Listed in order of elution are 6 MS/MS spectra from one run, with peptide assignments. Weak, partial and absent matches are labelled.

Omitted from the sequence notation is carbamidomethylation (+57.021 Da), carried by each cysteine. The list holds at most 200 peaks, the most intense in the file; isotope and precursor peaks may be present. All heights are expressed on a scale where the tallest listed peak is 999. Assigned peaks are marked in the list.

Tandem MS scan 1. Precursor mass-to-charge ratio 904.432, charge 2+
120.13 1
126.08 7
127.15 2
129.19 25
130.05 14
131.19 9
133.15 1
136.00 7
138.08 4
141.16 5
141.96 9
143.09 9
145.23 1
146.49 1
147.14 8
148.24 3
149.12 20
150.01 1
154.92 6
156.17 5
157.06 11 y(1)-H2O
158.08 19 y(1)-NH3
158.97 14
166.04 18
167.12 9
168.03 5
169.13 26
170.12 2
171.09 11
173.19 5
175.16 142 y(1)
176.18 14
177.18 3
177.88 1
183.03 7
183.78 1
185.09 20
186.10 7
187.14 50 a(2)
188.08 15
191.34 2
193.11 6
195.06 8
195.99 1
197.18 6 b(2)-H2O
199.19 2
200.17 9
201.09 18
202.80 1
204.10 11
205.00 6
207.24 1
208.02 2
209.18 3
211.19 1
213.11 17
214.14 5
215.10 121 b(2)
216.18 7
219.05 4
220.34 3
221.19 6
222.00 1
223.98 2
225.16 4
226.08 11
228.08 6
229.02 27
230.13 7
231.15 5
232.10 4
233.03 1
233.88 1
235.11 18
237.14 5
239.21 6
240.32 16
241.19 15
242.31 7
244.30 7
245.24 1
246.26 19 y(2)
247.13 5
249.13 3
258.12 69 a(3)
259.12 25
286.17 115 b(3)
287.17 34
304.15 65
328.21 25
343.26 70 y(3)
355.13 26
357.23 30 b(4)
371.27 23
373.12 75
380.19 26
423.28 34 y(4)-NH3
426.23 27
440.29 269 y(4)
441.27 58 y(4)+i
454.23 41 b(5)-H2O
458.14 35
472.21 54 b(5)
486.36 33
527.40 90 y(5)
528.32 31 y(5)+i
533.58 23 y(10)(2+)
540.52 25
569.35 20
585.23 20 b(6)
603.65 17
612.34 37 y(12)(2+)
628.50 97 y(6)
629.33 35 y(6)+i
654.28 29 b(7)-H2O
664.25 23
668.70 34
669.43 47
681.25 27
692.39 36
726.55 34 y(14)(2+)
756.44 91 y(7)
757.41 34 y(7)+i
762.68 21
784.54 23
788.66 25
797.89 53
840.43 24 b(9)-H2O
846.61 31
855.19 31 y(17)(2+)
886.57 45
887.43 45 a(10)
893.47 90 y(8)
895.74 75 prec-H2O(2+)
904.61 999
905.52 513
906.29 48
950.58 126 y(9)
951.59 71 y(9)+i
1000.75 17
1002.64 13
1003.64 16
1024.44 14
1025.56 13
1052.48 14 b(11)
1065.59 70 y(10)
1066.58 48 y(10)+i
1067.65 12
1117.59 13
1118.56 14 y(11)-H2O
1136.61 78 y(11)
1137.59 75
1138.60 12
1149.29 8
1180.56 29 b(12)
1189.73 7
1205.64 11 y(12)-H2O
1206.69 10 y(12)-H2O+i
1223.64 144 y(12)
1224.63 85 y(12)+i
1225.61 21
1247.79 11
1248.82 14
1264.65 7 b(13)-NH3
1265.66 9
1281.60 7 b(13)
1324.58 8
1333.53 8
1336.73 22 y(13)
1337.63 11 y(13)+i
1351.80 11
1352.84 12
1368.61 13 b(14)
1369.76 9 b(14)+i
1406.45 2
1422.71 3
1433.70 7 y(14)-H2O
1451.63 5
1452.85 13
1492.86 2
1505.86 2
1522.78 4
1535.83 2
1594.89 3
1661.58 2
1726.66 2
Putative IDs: {"VDAADLSADGHQTSPPAR": 0.99}

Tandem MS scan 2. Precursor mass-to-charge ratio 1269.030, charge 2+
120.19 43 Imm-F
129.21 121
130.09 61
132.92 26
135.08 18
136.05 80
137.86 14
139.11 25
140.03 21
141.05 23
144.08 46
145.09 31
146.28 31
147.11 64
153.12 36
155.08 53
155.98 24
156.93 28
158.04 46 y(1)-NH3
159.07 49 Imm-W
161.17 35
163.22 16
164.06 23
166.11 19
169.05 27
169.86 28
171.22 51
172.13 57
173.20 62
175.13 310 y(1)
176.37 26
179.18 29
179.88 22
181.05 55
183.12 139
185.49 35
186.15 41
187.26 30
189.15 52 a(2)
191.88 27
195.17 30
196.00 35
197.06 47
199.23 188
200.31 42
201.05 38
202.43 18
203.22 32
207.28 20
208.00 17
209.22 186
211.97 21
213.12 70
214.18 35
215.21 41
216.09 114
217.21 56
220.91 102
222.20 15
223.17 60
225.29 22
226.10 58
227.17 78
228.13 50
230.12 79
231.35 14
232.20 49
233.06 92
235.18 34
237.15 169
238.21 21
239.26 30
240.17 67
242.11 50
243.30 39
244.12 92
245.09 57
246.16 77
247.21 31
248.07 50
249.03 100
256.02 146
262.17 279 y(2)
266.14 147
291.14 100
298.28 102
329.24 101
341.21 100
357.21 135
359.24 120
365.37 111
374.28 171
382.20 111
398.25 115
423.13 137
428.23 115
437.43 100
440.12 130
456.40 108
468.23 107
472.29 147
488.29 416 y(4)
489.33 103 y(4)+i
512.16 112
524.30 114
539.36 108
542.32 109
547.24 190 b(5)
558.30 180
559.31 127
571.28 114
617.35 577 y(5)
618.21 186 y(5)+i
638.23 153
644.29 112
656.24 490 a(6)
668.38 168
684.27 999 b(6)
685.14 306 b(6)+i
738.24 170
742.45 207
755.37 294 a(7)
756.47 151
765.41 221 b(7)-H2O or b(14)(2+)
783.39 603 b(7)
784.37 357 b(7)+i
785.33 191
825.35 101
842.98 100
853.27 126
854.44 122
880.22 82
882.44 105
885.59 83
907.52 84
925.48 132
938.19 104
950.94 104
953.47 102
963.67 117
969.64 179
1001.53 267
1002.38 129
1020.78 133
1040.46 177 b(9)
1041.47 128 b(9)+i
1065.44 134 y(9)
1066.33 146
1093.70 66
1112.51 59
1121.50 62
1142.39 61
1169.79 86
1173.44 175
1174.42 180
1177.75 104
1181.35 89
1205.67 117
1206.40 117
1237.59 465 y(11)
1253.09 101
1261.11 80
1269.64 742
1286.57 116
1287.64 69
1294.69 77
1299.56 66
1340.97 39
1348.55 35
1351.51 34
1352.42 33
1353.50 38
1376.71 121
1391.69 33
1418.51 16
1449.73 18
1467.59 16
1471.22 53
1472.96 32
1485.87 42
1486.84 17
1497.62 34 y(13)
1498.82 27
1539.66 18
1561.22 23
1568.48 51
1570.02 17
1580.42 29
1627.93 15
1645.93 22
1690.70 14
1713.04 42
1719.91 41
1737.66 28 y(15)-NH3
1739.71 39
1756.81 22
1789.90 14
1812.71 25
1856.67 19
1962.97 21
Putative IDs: {"DTSDQHVWAFLGDGEM(ox)DEPESR": 0.99}

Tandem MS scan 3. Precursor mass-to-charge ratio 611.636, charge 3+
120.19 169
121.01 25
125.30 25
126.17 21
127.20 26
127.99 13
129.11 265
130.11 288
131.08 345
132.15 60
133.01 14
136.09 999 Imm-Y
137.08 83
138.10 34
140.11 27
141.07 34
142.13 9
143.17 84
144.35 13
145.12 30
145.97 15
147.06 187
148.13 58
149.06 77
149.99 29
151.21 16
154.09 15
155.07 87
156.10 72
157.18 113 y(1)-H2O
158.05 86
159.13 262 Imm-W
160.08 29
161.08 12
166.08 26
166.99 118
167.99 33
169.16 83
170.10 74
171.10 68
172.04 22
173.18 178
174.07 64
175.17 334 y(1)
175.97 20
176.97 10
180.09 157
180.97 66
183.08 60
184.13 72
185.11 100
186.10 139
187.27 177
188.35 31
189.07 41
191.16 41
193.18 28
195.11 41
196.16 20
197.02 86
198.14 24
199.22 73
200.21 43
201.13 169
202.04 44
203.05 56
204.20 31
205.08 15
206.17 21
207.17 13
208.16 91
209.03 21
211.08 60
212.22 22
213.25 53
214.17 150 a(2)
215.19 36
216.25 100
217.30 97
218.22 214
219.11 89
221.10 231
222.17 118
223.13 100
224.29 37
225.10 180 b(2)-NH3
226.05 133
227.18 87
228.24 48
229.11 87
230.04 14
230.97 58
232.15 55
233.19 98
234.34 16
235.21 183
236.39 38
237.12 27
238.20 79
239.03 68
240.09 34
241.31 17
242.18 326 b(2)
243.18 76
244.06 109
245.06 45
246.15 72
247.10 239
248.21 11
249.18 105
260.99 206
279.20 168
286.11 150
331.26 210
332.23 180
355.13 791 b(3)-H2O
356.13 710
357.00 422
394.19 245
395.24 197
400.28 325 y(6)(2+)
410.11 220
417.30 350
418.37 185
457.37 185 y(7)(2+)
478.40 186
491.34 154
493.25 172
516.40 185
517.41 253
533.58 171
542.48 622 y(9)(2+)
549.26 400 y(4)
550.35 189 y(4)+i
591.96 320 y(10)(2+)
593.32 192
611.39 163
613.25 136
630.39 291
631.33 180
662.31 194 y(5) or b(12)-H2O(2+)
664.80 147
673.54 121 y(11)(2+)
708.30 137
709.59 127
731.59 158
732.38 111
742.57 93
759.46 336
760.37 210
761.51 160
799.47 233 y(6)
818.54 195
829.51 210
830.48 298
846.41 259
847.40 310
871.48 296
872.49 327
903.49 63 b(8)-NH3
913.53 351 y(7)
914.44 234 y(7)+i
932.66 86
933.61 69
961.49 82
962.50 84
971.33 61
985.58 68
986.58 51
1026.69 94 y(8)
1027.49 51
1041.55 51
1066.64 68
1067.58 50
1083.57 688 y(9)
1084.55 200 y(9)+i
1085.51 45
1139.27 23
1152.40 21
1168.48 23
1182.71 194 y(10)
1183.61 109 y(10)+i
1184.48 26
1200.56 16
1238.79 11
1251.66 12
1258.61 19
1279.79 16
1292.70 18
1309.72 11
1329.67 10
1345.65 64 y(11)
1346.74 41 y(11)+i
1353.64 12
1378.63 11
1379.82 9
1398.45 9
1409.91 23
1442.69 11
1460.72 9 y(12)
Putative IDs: {"IQMDYVGLNHLGWMR": 0.99}

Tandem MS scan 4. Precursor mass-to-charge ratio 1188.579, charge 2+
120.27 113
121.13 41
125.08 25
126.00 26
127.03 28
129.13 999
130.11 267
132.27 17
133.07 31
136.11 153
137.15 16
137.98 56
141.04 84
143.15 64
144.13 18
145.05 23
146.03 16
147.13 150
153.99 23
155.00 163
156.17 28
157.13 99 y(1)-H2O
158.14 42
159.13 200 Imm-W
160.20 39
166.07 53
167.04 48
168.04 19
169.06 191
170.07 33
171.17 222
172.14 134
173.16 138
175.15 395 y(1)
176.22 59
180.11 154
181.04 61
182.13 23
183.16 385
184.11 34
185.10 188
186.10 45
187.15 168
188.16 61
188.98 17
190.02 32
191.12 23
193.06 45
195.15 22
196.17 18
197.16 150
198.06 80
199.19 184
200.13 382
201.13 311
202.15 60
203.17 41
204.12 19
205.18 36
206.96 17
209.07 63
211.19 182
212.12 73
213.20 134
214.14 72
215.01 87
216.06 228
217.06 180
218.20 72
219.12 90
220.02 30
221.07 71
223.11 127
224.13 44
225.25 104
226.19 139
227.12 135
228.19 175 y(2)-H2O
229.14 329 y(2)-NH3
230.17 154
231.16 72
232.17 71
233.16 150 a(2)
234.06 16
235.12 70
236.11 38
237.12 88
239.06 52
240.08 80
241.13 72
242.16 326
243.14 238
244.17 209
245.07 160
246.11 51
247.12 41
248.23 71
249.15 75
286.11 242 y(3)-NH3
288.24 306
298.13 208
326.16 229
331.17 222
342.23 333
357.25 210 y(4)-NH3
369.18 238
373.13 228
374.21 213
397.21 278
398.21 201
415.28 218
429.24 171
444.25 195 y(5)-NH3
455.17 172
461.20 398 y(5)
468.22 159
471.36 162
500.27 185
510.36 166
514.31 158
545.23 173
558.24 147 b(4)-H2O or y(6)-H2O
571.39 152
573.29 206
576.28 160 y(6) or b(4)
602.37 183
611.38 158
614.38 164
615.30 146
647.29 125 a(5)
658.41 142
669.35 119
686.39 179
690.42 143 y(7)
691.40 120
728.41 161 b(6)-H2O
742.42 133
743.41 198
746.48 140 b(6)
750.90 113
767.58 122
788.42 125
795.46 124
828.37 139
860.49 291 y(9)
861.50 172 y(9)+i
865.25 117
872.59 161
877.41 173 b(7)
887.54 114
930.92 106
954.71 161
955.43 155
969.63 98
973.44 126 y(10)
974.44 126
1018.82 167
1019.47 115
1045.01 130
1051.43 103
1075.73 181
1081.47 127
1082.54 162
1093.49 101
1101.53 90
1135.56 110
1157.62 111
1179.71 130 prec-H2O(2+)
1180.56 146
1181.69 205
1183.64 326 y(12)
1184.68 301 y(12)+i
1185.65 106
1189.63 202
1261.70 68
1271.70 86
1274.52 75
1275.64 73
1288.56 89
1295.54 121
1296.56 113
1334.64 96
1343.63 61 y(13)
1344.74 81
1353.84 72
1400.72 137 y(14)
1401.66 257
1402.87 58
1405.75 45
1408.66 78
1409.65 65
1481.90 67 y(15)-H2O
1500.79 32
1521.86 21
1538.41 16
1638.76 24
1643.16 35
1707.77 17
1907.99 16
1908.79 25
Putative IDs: {"LM(ox)EWVAMVGCPIIGINDSAGAR": 0.60, "LMEWVAM(ox)VGCPIIGINDSAGAR": 0.40}

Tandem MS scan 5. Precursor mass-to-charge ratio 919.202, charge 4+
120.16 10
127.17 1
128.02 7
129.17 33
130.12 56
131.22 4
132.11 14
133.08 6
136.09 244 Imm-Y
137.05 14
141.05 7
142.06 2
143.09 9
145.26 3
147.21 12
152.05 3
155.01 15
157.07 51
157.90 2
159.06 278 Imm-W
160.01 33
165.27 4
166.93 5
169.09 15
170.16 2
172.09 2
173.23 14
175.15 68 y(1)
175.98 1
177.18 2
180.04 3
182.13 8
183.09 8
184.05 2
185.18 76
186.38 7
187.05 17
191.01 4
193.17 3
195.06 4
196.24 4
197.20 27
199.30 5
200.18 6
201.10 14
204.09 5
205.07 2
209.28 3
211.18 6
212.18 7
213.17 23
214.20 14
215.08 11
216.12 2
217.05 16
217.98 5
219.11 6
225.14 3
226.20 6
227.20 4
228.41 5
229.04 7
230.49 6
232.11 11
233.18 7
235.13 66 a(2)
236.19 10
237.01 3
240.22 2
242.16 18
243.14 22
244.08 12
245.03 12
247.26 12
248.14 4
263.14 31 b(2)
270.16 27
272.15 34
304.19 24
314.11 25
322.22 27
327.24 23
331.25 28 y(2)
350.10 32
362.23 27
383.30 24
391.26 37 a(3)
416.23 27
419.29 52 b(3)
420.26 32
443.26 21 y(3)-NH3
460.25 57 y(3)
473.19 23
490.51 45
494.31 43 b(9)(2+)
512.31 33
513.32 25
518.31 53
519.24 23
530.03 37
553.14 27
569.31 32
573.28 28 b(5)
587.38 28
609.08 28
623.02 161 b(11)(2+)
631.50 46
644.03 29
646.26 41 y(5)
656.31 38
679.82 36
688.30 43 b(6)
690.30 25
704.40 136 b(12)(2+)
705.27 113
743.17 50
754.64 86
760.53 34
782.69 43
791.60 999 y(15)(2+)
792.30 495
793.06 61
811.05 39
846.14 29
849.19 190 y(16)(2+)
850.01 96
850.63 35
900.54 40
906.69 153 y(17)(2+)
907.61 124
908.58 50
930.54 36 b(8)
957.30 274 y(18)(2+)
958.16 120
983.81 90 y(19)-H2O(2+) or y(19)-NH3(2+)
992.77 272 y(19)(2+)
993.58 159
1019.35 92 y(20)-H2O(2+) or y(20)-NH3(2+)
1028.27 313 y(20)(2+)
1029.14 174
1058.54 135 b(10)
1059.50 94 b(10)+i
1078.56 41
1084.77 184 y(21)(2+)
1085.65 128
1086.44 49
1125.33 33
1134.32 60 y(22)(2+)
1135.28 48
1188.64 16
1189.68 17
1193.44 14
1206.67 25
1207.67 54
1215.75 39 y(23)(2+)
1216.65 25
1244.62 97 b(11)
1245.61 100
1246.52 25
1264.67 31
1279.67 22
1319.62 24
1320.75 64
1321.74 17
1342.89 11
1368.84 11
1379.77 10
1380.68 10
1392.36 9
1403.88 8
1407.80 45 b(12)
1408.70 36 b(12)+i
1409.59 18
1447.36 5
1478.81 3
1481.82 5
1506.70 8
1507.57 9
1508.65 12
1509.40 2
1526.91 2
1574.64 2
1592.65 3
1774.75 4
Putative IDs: {"DFRPGDLEGAWYVIAATDDPVVNAAIAAEADERR": 0.99}

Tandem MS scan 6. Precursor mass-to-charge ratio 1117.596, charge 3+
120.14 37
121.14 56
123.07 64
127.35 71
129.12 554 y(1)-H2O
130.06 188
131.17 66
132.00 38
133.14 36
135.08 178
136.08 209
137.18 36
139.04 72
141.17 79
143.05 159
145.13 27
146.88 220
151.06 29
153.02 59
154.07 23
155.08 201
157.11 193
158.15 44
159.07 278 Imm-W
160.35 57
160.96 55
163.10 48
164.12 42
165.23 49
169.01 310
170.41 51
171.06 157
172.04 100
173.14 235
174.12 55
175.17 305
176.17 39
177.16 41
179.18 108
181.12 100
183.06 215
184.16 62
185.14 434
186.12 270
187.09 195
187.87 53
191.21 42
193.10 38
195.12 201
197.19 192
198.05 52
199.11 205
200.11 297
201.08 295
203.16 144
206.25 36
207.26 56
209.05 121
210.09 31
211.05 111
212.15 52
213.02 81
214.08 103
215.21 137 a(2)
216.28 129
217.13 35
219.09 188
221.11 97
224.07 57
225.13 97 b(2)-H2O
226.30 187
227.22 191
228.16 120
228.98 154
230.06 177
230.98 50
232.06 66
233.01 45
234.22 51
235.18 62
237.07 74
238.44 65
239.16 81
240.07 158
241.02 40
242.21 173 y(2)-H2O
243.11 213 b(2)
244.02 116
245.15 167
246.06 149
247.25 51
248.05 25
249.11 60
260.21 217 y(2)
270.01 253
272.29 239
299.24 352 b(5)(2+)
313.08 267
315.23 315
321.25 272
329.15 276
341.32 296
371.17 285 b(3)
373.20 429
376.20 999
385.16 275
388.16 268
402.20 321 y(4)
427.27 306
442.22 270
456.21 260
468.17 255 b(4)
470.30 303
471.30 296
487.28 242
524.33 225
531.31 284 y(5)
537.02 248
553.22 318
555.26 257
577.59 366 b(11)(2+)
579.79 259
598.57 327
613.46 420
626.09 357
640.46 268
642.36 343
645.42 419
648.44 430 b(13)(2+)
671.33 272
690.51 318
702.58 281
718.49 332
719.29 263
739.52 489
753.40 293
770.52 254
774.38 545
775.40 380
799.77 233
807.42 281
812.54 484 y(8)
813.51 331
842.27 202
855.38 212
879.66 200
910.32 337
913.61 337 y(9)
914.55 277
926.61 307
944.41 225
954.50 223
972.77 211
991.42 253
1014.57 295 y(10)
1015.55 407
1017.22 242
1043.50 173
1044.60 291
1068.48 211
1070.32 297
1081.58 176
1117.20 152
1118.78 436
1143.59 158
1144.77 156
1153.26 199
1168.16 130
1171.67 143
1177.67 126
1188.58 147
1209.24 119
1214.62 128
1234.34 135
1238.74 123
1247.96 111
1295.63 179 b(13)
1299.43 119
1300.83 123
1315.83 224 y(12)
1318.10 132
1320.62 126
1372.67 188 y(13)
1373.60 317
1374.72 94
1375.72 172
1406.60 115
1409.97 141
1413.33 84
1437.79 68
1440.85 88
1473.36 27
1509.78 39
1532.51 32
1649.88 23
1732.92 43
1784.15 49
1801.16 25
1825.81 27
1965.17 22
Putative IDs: {"ELKPESAAVLDAALSALEAVGDWTTPAIEAALK": 0.90}

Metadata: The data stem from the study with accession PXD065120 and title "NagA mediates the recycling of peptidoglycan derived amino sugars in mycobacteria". The biological source of the sample is Mycolicibacterium smegmatis. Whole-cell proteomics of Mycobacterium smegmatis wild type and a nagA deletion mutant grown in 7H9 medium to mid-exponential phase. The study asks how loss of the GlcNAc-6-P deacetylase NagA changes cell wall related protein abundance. Experimental condition: material: whole cells; medium: Middlebrook 7H9; time: mid-exponential phase (OD600 0.8); genotype: wild type. The protein sample was treated with trypsin for digestion. Mass spectrometer: Orbitrap Fusion. Fragment tolerance: 0.5 m/z.